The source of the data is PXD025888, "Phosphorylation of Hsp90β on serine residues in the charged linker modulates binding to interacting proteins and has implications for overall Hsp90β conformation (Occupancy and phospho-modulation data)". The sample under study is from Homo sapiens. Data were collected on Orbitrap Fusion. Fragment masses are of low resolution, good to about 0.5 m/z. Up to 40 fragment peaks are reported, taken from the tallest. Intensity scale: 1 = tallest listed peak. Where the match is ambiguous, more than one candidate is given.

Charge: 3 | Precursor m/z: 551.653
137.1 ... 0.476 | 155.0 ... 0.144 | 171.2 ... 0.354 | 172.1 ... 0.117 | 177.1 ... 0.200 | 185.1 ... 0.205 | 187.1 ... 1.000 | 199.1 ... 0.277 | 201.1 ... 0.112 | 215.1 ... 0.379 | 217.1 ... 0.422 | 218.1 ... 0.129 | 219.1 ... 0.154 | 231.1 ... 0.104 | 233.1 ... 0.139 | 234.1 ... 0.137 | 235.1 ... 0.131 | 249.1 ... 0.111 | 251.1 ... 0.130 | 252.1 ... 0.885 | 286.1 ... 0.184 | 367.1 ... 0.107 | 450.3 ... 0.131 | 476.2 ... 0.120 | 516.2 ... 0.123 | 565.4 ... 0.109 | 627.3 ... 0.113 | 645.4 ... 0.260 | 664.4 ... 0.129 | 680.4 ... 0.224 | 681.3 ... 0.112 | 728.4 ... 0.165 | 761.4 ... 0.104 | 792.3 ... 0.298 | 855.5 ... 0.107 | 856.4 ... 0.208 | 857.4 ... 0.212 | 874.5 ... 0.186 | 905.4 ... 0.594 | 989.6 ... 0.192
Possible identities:
1) DVAIK(+8.01)EPLVDVVDPK(+8.01), 0.99
Modifications: a heavy SILAC label on K5 and a heavy SILAC label on K15
Bond coverage: 10 of 14
Source protein: Protein arginine N-methyltransferase 1 (PRMT1, Q99873)
Residues: 229-243
Taxon: Homo sapiens
Neutral mass: 1651.937 Da
Order not fixed by the main ion series: D1-V2, I4-E6
Peaks accounted for: {"137.1": "y1-H2O", "155.0": "y1", "187.1": "a2", "215.1": "b2", "252.1": "y2", "286.1": "b3", "367.1": "y3", "565.4": "y5", "664.4": "b6", "680.4": "y6", "681.3": "y6 iso1", "761.4": "b7", "874.5": "b8", "989.6": "y9"}